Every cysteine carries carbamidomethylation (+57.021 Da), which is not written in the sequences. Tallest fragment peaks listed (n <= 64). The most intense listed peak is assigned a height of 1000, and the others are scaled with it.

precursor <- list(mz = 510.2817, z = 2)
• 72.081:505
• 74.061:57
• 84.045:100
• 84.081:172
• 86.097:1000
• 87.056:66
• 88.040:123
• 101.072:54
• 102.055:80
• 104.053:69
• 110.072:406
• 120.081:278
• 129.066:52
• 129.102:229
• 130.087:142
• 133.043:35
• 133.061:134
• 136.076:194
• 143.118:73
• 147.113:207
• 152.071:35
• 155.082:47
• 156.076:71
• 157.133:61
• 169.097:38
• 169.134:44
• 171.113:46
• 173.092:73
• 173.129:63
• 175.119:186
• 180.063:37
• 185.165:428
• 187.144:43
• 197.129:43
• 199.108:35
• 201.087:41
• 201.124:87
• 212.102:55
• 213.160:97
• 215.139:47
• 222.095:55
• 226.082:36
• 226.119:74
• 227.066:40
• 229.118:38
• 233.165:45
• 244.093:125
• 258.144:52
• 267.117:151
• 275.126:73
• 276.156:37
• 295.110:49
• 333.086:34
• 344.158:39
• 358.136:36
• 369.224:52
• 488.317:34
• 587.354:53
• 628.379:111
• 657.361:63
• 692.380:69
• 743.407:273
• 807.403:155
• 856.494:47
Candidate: VLDGM[+15.9949]LTVR [65%]; another sequence or form [35%]
Interpreted peaks:
72.081,immonium V
74.061,immonium T
86.097,immonium L/I
88.040,immonium D
104.053,immonium M
175.119,y1
185.165,a2
213.160,b2
488.317,y4
628.379,y6-CH4SO
692.380,y6
743.407,y7-CH4SO
807.403,y7
856.494,y8-CH4SO

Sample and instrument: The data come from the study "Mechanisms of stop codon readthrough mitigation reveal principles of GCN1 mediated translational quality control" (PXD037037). The study covers Caenorhabditis elegans and Homo sapiens. The peptides result from digestion with trypsin. The mass spectrometer used was Q Exactive HF, with HCD as the fragmentation method.